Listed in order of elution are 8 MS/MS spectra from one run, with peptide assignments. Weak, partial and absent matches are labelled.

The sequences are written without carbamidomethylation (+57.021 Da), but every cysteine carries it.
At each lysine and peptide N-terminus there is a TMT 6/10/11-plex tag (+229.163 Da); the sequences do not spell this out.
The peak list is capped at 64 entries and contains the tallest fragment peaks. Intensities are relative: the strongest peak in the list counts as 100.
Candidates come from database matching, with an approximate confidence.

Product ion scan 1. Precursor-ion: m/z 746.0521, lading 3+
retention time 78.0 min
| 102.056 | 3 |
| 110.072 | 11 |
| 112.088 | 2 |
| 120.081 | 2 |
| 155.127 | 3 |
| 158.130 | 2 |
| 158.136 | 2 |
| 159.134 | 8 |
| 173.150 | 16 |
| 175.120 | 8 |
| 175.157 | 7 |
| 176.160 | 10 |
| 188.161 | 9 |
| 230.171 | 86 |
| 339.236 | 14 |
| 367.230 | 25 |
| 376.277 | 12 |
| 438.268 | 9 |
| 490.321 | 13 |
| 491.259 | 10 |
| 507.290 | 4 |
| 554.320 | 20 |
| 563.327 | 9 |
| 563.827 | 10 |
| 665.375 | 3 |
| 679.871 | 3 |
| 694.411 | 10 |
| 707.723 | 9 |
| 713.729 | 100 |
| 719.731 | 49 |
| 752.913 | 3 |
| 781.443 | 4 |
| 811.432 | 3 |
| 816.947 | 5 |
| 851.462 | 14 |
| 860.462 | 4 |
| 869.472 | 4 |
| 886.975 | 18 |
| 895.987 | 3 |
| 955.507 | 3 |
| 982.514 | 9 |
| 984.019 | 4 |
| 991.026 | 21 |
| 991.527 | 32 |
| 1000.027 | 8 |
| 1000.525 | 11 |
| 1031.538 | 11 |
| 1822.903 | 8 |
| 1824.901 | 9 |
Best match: HAS[Phospho]QKDYSSGFGGK
Est. probability: 95%
Modified residues: phosphorylation on S3
Molecular formula: C87[13C]12H154N22[15N]3O31P
Explained peaks:
110.072  H immonium
120.081  F immonium
230.171  whole tag
339.236  a1
367.230  b1
376.277  y1
438.268  b2
490.321  y3
507.290  b3-98
554.320  b6-98^2
694.411  y5
781.443  y6
1031.538  y8

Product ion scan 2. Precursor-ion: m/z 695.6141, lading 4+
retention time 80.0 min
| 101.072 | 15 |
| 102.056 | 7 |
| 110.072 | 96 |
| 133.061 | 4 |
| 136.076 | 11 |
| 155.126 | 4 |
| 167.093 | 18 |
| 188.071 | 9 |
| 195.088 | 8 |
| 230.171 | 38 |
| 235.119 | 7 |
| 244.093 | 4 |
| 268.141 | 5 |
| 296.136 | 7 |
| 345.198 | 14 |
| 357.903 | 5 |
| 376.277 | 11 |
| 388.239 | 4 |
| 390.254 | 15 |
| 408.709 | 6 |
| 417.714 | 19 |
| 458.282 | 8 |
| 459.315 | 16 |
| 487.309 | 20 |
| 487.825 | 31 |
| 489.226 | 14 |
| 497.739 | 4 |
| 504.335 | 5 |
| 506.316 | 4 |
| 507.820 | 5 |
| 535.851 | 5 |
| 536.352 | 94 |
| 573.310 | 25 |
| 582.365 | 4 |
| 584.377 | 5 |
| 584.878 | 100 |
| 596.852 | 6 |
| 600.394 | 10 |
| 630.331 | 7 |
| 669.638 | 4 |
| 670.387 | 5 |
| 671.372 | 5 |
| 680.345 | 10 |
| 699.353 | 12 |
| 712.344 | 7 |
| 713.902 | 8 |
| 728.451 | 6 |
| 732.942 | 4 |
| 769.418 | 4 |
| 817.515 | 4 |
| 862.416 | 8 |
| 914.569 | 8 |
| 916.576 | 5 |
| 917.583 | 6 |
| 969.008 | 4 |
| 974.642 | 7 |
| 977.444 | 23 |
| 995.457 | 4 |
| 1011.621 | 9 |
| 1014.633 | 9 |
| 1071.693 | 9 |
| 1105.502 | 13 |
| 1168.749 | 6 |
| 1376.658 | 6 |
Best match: DLDGS[Phospho]YDQLTGHPPGPSKK
Est. probability: 99%
Modified residues: phosphorylation on S5
Molecular formula: C111[13C]12H195N27[15N]3O40P
Explained peaks:
101.072  Q immonium
110.072  H immonium
136.076  Y immonium
167.093  int. GH-28
195.088  int. GH
230.171  whole tag
235.119  int. HP
244.093  int. DQ
296.136  int. TGH
345.198  b1
357.903  y6^3
376.277  y1
390.254  y7^3
458.282  b2
459.315  y4^2
487.825  y5^2
536.352  y6^2
573.310  b3
584.878  y7^2
630.331  b4
699.353  b5-98
862.416  b6-98
974.642  y5
977.444  b7-98
1071.693  y6
1105.502  b8-98
1168.749  y7
1376.658  b11-98

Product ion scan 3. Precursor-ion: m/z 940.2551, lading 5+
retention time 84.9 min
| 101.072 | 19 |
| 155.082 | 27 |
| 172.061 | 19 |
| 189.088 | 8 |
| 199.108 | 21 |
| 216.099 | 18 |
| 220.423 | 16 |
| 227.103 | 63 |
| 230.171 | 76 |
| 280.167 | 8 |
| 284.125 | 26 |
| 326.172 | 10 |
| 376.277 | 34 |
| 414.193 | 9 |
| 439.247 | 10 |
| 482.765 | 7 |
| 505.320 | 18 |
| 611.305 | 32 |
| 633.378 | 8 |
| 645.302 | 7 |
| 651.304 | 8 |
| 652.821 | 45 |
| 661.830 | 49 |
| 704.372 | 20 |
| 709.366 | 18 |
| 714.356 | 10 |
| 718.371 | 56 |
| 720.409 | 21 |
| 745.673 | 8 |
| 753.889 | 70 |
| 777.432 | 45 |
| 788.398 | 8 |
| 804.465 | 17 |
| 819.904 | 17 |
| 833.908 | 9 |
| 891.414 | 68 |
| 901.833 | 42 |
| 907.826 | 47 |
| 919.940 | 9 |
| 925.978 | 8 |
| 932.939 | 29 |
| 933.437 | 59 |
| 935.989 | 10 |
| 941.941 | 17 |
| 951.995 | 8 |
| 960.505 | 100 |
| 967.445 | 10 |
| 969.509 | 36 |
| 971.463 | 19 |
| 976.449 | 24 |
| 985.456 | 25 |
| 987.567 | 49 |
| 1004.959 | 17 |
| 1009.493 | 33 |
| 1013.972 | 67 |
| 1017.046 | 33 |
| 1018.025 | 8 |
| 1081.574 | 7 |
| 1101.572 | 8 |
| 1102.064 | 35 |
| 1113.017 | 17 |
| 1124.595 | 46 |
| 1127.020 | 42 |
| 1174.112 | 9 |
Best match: QRPHESPCTLACDTSGPEVSQIPCRPQPQS[Phospho]PLGSQEK
Est. probability: 95%
Modified residues: phosphorylation on S30
Molecular formula: C187[13C]8H317N56[15N]2O68PS3
Explained peaks:
101.072  Q immonium
155.082  int. GP
189.088  int. TS
199.108  int. PE-28
216.099  int. SQ
227.103  int. PE
230.171  whole tag
284.125  int. GPE
326.172  int. PEV
376.277  y1
414.193  int. PCR
439.247  b5^2
482.765  b6^2
505.320  y2
611.305  b8^2
633.378  y3
652.821  b9-18^2
661.830  b9^2
709.366  b10-18^2
718.371  b10^2
720.409  y4
753.889  b11^2
777.432  y5
833.908  b12^2
891.414  b13^2
932.939  b14-18^2
933.437  b14-17^2
941.941  b14^2
960.505  y15-98^2
976.449  b15-18^2
985.456  b15^2
987.567  y7
1004.959  b16-18^2
1009.493  y15^2
1013.972  b16^2
1017.046  y16-98^2
1124.595  y18-98^2
1127.020  b18^2

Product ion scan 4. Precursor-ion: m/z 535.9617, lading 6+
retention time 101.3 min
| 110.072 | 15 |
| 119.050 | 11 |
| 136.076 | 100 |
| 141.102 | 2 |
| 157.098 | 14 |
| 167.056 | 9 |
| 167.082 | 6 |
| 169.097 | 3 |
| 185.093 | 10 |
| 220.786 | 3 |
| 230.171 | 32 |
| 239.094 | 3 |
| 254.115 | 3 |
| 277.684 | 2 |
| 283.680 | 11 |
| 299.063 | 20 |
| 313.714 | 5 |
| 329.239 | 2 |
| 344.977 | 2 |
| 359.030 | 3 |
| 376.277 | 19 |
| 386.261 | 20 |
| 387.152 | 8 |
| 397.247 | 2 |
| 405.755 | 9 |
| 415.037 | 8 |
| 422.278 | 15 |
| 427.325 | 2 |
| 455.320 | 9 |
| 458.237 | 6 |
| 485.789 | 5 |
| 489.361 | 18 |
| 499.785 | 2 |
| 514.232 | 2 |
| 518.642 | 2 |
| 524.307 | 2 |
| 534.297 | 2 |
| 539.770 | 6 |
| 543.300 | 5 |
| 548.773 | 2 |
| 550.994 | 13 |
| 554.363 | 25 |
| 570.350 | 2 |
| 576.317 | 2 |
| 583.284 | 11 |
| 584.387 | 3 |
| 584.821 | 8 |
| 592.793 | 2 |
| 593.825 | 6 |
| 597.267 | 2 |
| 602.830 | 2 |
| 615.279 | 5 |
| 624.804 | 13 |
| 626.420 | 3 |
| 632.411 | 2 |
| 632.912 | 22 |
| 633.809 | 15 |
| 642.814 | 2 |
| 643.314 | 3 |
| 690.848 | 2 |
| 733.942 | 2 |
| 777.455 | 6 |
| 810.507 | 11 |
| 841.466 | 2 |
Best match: VRS[Phospho]PPSYSTLYPSSDPKPSHLK
Est. probability: 95%
Modified residues: phosphorylation on S3
Molecular formula: C134[13C]12H232N32[15N]3O43P
Explained peaks:
110.072  H immonium
136.076  Y immonium
157.098  int. PS-28
167.082  int. PS-18
185.093  int. PS
230.171  whole tag
277.684  b3-98^2
313.714  y3^2
329.239  b1
376.277  y1
387.152  int. PSSD
397.247  y5-17^2
405.755  y5^2
422.278  y7^3
427.325  int. PK-28
455.320  int. PK
458.237  b6-18^2
489.361  y2
499.785  b7-98^2
518.642  y10^3
539.770  b7-18^2
543.300  b8-98^2
548.773  b7^2
550.994  y11^3
554.363  b3-98
570.350  int. DPK
583.284  b8-18^2
584.387  y6^2
593.825  b9-98^2
626.420  y3
632.912  y7^2
633.809  b9-18^2
642.814  b9^2
643.314  b9^2+i
690.848  b10-17^2
733.942  y9^2
777.455  y10^2
810.507  y5
841.466  int. PSSDPK

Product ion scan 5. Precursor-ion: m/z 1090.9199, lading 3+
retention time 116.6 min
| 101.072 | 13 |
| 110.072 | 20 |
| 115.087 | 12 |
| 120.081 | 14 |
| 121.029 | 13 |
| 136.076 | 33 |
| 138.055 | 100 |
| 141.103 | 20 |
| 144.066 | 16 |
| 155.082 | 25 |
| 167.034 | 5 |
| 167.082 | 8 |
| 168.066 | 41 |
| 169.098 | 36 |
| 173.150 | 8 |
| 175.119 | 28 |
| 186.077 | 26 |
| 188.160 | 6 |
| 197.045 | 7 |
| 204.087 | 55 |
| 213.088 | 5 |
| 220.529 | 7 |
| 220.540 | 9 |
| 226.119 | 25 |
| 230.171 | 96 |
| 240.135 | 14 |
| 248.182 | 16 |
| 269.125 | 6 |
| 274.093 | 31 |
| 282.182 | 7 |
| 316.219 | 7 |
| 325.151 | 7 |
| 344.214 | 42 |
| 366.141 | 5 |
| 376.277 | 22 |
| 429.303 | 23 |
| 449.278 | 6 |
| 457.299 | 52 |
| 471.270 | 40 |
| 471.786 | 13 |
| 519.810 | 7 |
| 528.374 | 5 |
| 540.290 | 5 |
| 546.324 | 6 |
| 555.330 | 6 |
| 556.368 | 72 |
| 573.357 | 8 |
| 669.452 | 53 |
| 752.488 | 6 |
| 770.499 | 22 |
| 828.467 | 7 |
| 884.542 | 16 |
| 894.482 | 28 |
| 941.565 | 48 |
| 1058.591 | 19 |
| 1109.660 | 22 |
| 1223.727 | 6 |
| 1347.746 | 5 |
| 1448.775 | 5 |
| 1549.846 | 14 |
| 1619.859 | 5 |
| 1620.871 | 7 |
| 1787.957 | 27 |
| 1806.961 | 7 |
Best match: NLVLTNGPALYPAATTSFSQKS[Phospho]PQAR
Est. probability: 95%
Modified residues: phosphorylation on S22
Molecular formula: C137[13C]8H235N36[15N]2O45P
Explained peaks:
101.072  Q immonium
120.081  F immonium
136.076  Y immonium
141.103  int. PA-28
155.082  int. GP
169.098  int. PA
175.119  y1
226.119  int. PQ
230.171  whole tag
240.135  int. PAA
269.125  int. NGP
282.182  int. PAL
316.219  a1
344.214  b1
429.303  a2
449.278  y6-98^2
457.299  b2
471.270  y4
528.374  a3
540.290  y5-98
556.368  b3
573.357  int. SQK
669.452  b4
752.488  b5-18
770.499  b5
884.542  b6
894.482  y15-98^2
941.565  b7
1109.660  b9
1787.957  y15-98

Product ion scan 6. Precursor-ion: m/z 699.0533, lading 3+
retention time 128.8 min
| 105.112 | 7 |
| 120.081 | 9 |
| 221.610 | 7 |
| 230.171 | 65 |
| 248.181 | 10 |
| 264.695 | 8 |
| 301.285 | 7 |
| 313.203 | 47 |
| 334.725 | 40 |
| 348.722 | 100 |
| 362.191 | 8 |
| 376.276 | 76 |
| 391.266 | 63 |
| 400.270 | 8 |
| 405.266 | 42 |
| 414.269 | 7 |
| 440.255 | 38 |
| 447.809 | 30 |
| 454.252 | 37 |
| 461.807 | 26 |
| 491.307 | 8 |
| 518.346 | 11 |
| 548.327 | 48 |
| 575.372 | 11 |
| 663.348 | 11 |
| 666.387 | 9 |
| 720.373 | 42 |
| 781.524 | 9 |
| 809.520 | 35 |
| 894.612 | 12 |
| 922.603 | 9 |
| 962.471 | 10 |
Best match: RGIS[Phospho]ALLLNQGNGDK as its M+1 isotope
Est. probability: 90%
Modified residues: phosphorylation on S4
Molecular formula: C81[13C]8H155N24[15N]2O29P
Explained peaks:
230.171  whole tag
313.203  b4-98^2
348.722  b5-98^2
362.191  b4^2
376.276  y1
405.266  b6-98^2
454.252  b6^2
461.807  b7-98^2
491.307  y2
518.346  b8-98^2
548.327  y3
575.372  b9-98^2
809.520  b6-98
922.603  b7-98

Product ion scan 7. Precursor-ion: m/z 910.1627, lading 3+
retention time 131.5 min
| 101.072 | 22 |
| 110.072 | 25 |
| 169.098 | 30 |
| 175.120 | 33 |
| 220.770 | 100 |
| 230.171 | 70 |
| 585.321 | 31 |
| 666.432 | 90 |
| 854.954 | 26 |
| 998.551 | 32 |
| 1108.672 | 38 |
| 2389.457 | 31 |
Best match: ARPAAQSSTS[Phospho]PASVDTLLPALPLR
Est. probability: 40%
Runners-up: ARPAAQSSTSPAS[Phospho]VDTLLPALPLR (prob. 5%); ARPAAQSST[Phospho]SPASVDTLLPALPLR (prob. 5%); anything else (prob. 50%)
Explained peaks, assuming the first:
101.072  Q immonium
175.120  y1
230.171  whole tag
666.432  y6
998.551  b8
1108.672  y10

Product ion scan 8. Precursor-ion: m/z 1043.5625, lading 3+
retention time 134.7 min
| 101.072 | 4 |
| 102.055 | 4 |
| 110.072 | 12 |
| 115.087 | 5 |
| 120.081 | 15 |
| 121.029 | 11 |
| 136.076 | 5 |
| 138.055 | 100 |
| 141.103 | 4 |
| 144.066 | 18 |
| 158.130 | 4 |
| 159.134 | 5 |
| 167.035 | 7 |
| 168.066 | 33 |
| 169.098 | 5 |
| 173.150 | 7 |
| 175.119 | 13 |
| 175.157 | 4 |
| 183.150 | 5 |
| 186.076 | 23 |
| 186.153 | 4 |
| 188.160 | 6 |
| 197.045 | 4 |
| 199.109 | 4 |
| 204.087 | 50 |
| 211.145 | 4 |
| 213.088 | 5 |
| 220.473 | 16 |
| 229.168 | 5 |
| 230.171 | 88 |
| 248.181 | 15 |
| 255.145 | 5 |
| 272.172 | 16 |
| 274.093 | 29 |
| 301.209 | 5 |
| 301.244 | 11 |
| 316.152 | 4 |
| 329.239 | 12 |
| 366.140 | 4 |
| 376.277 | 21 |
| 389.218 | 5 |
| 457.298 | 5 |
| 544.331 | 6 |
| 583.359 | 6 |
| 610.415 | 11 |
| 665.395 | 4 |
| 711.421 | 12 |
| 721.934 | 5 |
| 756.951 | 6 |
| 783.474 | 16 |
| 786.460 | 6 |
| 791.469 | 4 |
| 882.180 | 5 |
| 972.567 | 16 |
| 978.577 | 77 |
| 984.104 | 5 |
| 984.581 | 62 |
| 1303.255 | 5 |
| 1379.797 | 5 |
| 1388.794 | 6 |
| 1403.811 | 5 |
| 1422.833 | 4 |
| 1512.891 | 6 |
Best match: VQSLEGEKLS[Phospho]PKS[Phospho]DISPLTPR
Est. probability: 90%
Modified residues: phosphorylation on S10 and phosphorylation on S13
Molecular formula: C123[13C]12H231N30[15N]3O46P2
Explained peaks:
101.072  Q immonium
102.055  E immonium
175.119  y1
230.171  whole tag
255.145  y2-17
272.172  y2
301.244  a1
329.239  b1
457.298  b2
544.331  b3
583.359  y5
665.395  b8^2
711.421  y11-98^2
721.934  b9^2
783.474  y7
786.460  b5

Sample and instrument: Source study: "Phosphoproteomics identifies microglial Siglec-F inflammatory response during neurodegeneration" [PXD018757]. Source species: Mus musculus. Experimental condition: method: TMT labelled, phosphopeptide enrichment, LC-MS/MS. Protein cleavage by trypsin. Frag. method: HCD.